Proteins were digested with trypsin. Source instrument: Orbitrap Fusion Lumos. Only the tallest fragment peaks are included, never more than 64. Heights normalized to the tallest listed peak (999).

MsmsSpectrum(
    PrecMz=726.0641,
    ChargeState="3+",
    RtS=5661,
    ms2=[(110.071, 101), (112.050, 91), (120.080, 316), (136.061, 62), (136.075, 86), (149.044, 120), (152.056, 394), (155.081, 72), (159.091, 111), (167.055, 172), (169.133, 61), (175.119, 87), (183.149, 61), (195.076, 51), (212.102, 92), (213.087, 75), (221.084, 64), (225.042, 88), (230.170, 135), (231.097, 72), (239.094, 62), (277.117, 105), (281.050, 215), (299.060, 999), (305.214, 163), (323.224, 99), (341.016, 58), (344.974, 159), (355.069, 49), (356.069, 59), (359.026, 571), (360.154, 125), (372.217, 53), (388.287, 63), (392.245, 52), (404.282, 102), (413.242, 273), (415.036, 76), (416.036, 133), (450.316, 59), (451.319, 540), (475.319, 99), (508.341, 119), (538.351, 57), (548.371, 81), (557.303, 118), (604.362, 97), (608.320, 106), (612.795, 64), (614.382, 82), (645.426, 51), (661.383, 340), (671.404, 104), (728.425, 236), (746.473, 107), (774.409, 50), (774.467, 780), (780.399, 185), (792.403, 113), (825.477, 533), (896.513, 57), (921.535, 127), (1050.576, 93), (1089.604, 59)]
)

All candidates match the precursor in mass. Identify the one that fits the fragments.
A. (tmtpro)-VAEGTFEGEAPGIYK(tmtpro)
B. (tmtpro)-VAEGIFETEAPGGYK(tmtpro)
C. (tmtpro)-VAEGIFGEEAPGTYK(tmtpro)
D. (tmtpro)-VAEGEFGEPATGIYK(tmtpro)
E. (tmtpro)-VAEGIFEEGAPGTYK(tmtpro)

Option B: (tmtpro)-VAEGIFETEAPGGYK(tmtpro). Matched b and y fragment ions: 6 for A, 14 for B, 8 for C, 6 for D and 9 for E.

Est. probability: 99%
Assignments: [(451.319, "y1+"), (614.382, "y2+"), (671.404, "y3+"), (728.425, "y4+"), (825.477, "y5+"), (413.242, "y5++"), (896.513, "y6+"), (404.282, "b1+"), (475.319, "b2+"), (604.362, "b3+"), (661.383, "b4+"), (774.467, "b5+"), (921.535, "b6+"), (1050.576, "b7+"), (746.473, "a5+"), (212.102, "PGG internal"), (120.080, "imm. F"), (136.075, "imm. Y"), (305.214, "tag ion")]